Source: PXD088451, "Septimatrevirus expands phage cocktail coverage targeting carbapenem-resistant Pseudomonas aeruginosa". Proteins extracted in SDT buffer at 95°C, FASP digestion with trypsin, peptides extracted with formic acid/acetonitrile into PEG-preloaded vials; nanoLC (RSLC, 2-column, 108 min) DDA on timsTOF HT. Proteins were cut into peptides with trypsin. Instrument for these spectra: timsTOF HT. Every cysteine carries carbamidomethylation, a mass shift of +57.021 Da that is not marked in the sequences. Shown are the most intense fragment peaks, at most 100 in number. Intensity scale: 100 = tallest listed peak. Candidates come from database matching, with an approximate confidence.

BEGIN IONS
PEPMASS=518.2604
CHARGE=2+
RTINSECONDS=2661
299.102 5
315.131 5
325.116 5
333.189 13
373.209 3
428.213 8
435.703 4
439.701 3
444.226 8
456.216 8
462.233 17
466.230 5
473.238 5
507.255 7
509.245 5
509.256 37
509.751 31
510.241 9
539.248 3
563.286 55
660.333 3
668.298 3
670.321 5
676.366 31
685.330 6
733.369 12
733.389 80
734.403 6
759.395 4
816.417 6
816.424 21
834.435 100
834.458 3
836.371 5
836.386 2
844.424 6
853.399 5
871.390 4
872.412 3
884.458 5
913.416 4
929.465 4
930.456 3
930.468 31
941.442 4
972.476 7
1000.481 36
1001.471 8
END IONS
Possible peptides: {"SNTGLTEWK": "99%"}
Elemental formula: C45H70N12O16
Calculated mass: 1034.5033 Da
Explained intensity: 70%
Bonds covered: 6 of 8
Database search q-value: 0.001
Protein match: Uncharacterized protein (A0A6M4B9K2)
Position in protein: 444-452
Residues the ladder does not order: S1-N2, W8-K9
Peaks accounted for: y2 at 333.189, internal TGLT at 373.209, y3-H2O at 444.226, b5-NH3 at 456.216, y3 at 462.233, y8-NH3^2 at 466.230, b5 at 473.238, precursor-H2O^2 at 509.256, precursor-NH3^2 at 509.751, y4 at 563.286, y5 at 676.366, y6 at 733.389, y7-H2O at 816.424, y7 at 834.435, b8-H2O at 871.390, y8-H2O at 930.468